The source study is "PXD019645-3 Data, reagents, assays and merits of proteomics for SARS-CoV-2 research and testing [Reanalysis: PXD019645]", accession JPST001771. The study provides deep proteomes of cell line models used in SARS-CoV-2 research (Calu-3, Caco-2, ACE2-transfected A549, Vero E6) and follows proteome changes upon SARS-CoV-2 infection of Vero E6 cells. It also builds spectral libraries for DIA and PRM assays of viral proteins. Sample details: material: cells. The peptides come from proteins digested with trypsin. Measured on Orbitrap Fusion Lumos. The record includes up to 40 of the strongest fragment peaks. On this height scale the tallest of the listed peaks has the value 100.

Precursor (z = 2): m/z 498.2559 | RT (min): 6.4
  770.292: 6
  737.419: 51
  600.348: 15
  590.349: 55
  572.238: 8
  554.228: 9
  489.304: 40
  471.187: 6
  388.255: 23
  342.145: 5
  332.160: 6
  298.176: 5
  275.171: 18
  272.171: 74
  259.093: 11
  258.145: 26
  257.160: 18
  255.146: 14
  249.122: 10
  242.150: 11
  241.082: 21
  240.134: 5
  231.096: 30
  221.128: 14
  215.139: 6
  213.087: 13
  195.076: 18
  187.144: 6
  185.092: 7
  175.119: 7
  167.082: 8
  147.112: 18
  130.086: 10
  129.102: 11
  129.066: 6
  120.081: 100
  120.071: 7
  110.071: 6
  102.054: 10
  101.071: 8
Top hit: EEFTTLQK (high, 99%)
Formula: C44H70N10O16 | Calculated mass: 994.4971 Da | Mass error: +0.1 ppm | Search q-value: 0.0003 | Neutral mass: 994.497 Da | Order taken from the database: none
Assigned peaks: 147.11 [y1], 275.17 [y2], 388.26 [y3], 489.30 [y4], 590.35 [y5], 737.42 [y6], 259.09 [b2], 129.10 [y1-H2O], 130.09 [y1-NH3], 257.16 [y2-H2O], 258.15 [y2-NH3], 241.08 [b2-H2O], 102.05 [a1], 231.10 [a2], 187.14 [internal TL-CO], 215.14 [internal TL], 221.13 [internal FT-CO], 242.15 [internal LQ], 249.12 [internal FT], 101.07 [imm. Q], 120.08 [imm. F]